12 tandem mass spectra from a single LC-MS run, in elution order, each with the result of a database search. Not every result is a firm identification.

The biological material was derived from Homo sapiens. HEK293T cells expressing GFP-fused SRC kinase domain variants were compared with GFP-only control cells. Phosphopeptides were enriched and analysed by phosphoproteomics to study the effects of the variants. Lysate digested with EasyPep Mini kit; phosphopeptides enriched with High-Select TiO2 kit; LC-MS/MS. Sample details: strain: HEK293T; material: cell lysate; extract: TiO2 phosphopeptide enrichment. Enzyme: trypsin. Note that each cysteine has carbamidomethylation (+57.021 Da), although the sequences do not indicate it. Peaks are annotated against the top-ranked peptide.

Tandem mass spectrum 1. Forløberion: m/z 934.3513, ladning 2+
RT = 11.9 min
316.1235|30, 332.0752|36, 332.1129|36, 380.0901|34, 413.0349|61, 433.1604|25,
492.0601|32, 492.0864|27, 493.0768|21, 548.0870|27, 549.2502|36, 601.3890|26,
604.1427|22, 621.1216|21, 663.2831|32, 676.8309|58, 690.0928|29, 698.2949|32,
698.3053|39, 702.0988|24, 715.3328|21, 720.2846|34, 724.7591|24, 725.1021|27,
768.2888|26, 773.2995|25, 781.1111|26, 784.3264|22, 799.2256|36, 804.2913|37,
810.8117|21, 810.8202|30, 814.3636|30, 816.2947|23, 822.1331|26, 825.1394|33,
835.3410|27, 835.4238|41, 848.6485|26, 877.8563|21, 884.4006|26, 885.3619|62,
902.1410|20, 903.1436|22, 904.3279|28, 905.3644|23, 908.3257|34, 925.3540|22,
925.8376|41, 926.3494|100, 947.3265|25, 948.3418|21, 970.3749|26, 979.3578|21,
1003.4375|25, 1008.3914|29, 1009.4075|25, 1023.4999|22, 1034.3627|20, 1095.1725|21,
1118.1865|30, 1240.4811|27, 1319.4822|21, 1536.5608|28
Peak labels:
316.1235  y3-H2O
720.2846  y7
816.2947  b17-NH3++
885.3619  parent-H3PO4++
904.3279  y10-NH3
925.3540  parent-H2O++
925.8376  parent-NH3++
947.3265  b9
1008.3914  y11
1034.3627  b10
1240.4811  y13
1319.4822  b14
Best hit: KMSGGS[+79.9663]TMSSGGGNTNNSN
ID confidence: 30%
Competing matches: KMS[+79.9663]GGSTMSSGGGNTNNSN, 25%; KMSGGST[+79.9663]MSSGGGNTNNSN, 15%
These differ only in where the modification sits.

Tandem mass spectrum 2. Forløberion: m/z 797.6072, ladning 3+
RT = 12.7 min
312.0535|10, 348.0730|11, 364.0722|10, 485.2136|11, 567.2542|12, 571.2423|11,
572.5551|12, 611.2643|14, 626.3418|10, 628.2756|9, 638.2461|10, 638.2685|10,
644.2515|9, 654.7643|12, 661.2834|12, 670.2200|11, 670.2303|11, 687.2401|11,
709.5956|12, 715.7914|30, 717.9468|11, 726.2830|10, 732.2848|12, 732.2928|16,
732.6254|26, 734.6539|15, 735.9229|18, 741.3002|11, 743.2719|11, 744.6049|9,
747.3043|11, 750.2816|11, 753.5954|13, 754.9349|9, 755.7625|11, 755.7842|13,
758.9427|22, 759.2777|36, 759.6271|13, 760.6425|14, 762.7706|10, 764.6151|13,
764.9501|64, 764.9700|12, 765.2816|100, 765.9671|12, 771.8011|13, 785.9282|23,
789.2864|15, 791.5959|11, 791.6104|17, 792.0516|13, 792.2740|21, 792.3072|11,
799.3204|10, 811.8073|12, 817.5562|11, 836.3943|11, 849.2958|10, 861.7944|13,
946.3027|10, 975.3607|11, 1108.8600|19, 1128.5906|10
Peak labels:
571.2423  b6-H3PO4
638.2461  y10-H3PO4++
687.2401  y10++
755.7625  y11++
764.9501  parent-H3PO4+++
765.2816  parent-H3PO4+++ 13C
791.6104  parent-H2O+++
861.7944  y13++
1108.8600  b18++
Best hit: GQSQTS[+79.9663]PDHRS[+79.9663]DTS[+79.9663]S[+79.9663]PEVR
ID confidence: 20%
Competing matches: GQSQTS[+79.9663]PDHRSDT[+79.9663]S[+79.9663]S[+79.9663]PEVR, 5%; GQSQTS[+79.9663]PDHRS[+79.9663]DT[+79.9663]SS[+79.9663]PEVR, 5%
These differ only in where the modification sits.

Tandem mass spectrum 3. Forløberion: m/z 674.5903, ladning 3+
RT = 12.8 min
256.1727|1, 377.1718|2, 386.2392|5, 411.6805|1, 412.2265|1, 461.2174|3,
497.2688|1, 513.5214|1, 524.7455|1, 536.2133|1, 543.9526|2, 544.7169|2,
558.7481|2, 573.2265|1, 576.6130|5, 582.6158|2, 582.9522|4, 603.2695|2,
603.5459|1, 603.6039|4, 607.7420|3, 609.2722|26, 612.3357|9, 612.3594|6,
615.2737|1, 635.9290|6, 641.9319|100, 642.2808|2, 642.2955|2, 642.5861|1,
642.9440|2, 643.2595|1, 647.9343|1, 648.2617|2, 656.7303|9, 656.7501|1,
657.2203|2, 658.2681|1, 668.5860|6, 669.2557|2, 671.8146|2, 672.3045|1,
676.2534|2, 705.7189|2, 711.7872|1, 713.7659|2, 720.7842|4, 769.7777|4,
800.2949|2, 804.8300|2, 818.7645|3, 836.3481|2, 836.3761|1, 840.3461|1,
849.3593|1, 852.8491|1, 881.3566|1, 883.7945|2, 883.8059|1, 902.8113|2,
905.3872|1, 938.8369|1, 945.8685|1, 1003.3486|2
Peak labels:
256.1727  b2
377.1718  b6++
386.2392  y4
411.6805  b7-H3PO4++
412.2265  b4-H3PO4
461.2174  b8-H3PO4++
497.2688  y5-H2O
544.7169  b9-H3PO4++
573.2265  b10-H3PO4++
612.3357  y6
641.9319  parent-H3PO4+++
656.7303  b11-H3PO4++
668.5860  parent-H2O+++
705.7189  b11++
769.7777  b13-H3PO4++
800.2949  y14++
818.7645  b13++
836.3481  y8
883.7945  y15++
902.8113  b15++
905.3872  y9-H3PO4
1003.3486  y9
Best hit: RVS[+79.9663]SSRS[+79.9663]VS[+79.9663]GS[+79.9663]PEPAAK
ID confidence: 55%
Competing matches: RVS[+79.9663]SS[+79.9663]RSVS[+79.9663]GS[+79.9663]PEPAAK, 15%; RVSS[+79.9663]SRS[+79.9663]VS[+79.9663]GS[+79.9663]PEPAAK, 15%; RVSSS[+79.9663]RS[+79.9663]VS[+79.9663]GS[+79.9663]PEPAAK, 5%
These differ only in where the modification sits.

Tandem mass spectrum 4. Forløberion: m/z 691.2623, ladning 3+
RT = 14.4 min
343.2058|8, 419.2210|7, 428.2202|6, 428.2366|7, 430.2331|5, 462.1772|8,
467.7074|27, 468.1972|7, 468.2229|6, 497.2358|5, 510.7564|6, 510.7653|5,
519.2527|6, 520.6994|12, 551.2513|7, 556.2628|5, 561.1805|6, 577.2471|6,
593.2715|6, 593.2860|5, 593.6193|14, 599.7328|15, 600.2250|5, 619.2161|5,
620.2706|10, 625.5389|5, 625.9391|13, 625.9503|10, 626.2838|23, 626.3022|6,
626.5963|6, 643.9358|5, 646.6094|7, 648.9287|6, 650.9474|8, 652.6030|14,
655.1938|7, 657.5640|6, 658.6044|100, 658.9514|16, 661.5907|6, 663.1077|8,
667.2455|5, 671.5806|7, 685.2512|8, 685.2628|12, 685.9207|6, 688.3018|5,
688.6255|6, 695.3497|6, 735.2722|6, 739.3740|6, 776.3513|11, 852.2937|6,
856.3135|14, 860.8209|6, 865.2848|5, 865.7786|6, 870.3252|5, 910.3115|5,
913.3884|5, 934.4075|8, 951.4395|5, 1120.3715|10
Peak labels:
343.2058  y3
467.7074  y8++
520.6994  b10-H3PO4++
561.1805  b10-NH3++
593.2860  b5
599.7328  y10++
658.6044  parent-H3PO4+++
685.2628  parent-H2O+++
739.3740  y7-H3PO4
776.3513  b8-H3PO4
852.2937  y15++
856.3135  b8-H2O
860.8209  y16-H3PO4++
865.2848  b15++
865.7786  b15++ 13C
934.4075  y8
1120.3715  b10-H2O
Best hit: RPDHSGGS[+79.9663]PS[+79.9663]PPTS[+79.9663]EPAR
ID confidence: 45%
Competing matches: RPDHSGGS[+79.9663]PS[+79.9663]PPT[+79.9663]SEPAR, 25%; RPDHS[+79.9663]GGSPS[+79.9663]PPTS[+79.9663]EPAR, 5%
These differ only in where the modification sits.

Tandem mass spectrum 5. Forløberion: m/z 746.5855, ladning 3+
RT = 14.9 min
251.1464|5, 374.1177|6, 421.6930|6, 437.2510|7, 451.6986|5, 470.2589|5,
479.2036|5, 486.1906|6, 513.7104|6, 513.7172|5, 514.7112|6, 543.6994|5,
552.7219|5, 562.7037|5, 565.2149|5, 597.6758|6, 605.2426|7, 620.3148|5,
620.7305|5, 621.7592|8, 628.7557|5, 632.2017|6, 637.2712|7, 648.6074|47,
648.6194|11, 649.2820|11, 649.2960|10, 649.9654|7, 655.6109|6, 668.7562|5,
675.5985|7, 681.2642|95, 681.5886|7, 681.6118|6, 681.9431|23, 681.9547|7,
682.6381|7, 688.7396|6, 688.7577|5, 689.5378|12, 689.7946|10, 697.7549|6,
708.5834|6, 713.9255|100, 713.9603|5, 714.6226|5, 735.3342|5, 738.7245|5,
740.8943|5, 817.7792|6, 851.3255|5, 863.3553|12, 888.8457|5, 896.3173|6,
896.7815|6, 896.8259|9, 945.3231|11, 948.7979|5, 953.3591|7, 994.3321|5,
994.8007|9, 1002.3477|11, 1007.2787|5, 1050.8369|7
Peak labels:
251.1464  b2
437.2510  b4
649.2960  b6-NH3
713.9255  parent-H3PO4+++
735.3342  b7-H2O
740.8943  parent-NH3+++
945.3231  y16-H3PO4++
948.7979  b16-H3PO4++
1050.8369  y17++
Best hit: HIVSNDSS[+79.9663]DS[+79.9663]DDES[+79.9663]HEPK
ID confidence: 15%
Competing matches: HIVSNDS[+79.9663]SDS[+79.9663]DDES[+79.9663]HEPK, 10%; HIVSNDS[+79.9663]S[+79.9663]DS[+79.9663]DDESHEPK, 10%; HIVSNDS[+79.9663]S[+79.9663]DSDDES[+79.9663]HEPK, 10%
These differ only in where the modification sits.

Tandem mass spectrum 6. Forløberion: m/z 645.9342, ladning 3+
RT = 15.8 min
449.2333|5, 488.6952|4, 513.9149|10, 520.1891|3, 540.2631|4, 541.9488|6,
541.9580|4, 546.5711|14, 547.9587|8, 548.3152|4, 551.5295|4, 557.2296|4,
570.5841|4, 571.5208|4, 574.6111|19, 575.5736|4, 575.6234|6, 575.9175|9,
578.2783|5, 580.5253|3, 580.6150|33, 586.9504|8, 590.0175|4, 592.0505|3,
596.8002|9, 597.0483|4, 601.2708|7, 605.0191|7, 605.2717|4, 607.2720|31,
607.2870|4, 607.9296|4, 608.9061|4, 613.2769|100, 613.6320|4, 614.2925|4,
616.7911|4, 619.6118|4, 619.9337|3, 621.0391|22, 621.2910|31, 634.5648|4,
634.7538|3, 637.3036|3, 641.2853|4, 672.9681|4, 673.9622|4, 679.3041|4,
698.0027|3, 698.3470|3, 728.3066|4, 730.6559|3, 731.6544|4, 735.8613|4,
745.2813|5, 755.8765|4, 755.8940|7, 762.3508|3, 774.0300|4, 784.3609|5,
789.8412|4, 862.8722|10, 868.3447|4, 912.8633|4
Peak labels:
449.2333  y4
488.6952  b8++
578.2783  y5
613.2769  parent-H3PO4+++
637.3036  b5
679.3041  y12-H3PO4++
728.3066  y12++
735.8613  y13-H3PO4++
745.2813  y6
862.8722  y15-H3PO4++
868.3447  y14++
Best hit: LSS[+79.9663]LRAS[+79.9663]TSKS[+79.9663]ESSQK
ID confidence: 20%
Competing matches: LSS[+79.9663]LRASTS[+79.9663]KS[+79.9663]ESSQK, 15%; LSS[+79.9663]LRAST[+79.9663]SKS[+79.9663]ESSQK, 10%; LS[+79.9663]SLRAS[+79.9663]TSKS[+79.9663]ESSQK, 5%
These differ only in where the modification sits.

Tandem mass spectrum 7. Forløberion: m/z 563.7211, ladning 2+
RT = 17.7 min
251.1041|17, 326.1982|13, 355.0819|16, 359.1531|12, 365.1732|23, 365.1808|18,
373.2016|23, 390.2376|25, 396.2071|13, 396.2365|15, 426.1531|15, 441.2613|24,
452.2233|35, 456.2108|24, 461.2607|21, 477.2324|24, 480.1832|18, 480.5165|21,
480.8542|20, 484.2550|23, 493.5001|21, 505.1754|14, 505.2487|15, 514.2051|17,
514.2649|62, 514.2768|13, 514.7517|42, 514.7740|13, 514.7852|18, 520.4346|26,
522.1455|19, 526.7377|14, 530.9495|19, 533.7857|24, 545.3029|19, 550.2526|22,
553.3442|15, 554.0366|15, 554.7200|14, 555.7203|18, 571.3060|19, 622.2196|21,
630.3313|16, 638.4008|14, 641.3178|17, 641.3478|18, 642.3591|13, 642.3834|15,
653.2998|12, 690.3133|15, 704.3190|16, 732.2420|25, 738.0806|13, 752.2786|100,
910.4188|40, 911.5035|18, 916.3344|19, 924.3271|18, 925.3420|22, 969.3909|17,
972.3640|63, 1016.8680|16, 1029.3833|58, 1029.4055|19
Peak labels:
452.2233  y4
554.7200  parent-H2O++
732.2420  b7
752.2786  y6
972.3640  y8
1029.3833  y9
Best hit: PGGYGY[+79.9663]GYGR
ID confidence: 95%
Molecular formula: C48H64N13O17P
Monoisotopic mass: 1125.4281 Da
Share of listed intensity explained: 21%

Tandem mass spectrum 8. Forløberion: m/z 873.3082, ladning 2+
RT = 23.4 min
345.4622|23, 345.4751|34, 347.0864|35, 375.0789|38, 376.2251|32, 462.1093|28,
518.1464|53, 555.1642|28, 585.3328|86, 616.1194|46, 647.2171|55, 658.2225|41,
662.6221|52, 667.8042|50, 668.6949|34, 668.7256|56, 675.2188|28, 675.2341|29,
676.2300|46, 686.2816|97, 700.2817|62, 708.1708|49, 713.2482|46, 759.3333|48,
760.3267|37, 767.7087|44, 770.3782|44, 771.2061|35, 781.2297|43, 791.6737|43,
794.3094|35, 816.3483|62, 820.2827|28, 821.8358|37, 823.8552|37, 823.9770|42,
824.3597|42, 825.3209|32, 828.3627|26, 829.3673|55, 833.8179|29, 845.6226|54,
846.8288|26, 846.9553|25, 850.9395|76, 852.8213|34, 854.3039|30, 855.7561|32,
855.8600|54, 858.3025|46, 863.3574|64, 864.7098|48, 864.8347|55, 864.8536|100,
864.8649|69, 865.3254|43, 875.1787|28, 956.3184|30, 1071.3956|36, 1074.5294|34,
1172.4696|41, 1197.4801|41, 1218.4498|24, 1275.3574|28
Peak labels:
347.0864  a2
375.0789  b2
462.1093  b3
585.3328  y5
675.2188  b5
686.2816  y10++
828.3627  y6
1071.3956  y7
Best hit: MY[+79.9663]SNVY[+79.9663]Y[+79.9663]HITSK
ID confidence: 45%
Competing matches: MYS[+79.9663]NVY[+79.9663]Y[+79.9663]HITSK, 5%
These differ only in where the modification sits.

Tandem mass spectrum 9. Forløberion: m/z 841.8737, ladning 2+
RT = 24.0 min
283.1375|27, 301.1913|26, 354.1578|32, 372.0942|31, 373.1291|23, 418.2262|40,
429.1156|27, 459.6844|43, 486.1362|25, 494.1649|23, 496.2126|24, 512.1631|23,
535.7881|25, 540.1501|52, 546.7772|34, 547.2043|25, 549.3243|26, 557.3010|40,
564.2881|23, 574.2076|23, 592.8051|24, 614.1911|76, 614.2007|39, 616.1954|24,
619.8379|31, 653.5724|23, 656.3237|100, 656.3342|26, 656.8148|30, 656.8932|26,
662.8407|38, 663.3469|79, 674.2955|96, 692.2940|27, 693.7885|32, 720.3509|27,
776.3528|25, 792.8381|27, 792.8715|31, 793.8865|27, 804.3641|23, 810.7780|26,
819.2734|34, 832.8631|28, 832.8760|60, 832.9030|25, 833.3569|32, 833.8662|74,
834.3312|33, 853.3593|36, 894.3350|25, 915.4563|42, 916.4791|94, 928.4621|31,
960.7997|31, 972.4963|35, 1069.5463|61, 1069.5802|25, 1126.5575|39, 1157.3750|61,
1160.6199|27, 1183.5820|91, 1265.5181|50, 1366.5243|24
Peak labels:
283.1375  internal-QGP
301.1913  y3
372.0942  b2
429.1156  b3
540.1501  b5-NH3
557.3010  y6
614.2007  b6
656.3237  y16++
720.3509  y17++
792.8715  parent-H3PO4++
832.8631  parent-H2O++
833.3569  parent-NH3++
915.4563  y10
972.4963  y11
1069.5463  y12
1126.5575  y13
1183.5820  y14
Best hit: Y[+79.9663]QGAGGPGPGGFGAQGPK
ID confidence: 99%
Molecular formula: C71H104N21O25P
Monoisotopic mass: 1681.7250 Da
Share of listed intensity explained: 30%

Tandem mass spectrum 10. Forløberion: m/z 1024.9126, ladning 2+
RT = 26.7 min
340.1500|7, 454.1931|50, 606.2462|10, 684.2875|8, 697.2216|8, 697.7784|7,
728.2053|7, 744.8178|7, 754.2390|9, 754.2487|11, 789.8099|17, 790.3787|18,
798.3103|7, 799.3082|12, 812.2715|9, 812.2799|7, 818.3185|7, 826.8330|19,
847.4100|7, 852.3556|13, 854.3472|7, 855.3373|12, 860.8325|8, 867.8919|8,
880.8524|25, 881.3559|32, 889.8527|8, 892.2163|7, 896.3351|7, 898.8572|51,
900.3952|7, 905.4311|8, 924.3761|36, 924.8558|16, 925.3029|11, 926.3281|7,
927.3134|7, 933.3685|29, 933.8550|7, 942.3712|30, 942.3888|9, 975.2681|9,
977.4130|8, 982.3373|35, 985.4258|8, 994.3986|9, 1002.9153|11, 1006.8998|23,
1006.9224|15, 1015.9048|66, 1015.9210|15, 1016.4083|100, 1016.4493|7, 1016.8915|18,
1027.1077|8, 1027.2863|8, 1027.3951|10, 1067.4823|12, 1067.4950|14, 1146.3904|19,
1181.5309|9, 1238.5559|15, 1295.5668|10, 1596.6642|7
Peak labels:
340.1500  y3
454.1931  y4
697.2216  y5
754.2487  y6
789.8099  b12-NH3++
798.3103  b12++
855.3373  b13++
982.3373  y8
1015.9048  parent-H2O++
1016.4083  parent-NH3++
1067.4823  b8
1295.5668  b10
Best hit: QKFM[+15.9949]CEVQVEGY[+79.9663]NYTG
ID confidence: 30%

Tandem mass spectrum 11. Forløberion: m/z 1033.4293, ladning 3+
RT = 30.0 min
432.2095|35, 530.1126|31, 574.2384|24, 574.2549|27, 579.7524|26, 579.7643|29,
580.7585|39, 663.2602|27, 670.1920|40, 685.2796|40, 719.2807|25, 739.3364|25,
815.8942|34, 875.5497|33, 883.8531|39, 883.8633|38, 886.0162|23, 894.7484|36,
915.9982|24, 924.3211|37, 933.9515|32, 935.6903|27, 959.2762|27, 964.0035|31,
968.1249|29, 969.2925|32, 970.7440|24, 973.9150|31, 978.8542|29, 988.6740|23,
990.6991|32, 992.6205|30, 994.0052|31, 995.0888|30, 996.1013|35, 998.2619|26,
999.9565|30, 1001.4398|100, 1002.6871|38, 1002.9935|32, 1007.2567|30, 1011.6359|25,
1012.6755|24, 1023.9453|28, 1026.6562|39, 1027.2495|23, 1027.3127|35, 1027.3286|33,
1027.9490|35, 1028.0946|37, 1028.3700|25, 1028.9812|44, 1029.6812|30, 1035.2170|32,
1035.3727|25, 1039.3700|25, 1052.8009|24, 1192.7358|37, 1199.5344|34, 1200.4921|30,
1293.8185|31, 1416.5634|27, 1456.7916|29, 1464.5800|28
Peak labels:
574.2549  b6
579.7524  y9++
663.2602  y10++
685.2796  b7-H2O
Best hit: TSADAQEPASPVVS[+79.9663]PQQS[+79.9663]PPTS[+79.9663]PHTWR
ID confidence: 25%
Competing matches: TSADAQEPAS[+79.9663]PVVSPQQS[+79.9663]PPTS[+79.9663]PHTWR, 10%
These differ only in where the modification sits.

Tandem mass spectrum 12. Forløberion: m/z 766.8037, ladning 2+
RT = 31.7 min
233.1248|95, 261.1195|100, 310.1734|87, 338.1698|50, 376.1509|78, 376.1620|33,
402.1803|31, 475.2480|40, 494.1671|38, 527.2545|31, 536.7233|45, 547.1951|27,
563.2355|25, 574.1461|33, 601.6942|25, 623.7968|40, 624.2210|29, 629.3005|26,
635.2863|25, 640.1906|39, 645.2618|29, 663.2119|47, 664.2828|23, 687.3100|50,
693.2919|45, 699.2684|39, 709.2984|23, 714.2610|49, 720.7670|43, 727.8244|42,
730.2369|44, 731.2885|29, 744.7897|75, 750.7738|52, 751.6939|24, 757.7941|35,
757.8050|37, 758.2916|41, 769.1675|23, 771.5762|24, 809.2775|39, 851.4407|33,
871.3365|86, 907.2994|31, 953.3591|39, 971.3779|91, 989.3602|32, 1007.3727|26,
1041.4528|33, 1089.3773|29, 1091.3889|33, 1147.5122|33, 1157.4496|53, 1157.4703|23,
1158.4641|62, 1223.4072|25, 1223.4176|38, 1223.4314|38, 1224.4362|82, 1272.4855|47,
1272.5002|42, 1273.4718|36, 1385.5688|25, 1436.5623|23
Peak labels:
233.1248  a2
261.1195  b2
310.1734  y2
376.1509  b3
645.2618  b5-H2O
757.7941  parent-H2O++
758.2916  parent-NH3++
953.3591  y7-H2O
971.3779  y7
989.3602  b7-H2O
1007.3727  b7
1157.4496  y8
1223.4314  b9
1272.4855  y9
Best hit: PYDWTY[+79.9663]TTDYK
ID confidence: 99%
Molecular formula: C69H90N13O25P
Monoisotopic mass: 1531.5908 Da
Share of listed intensity explained: 30%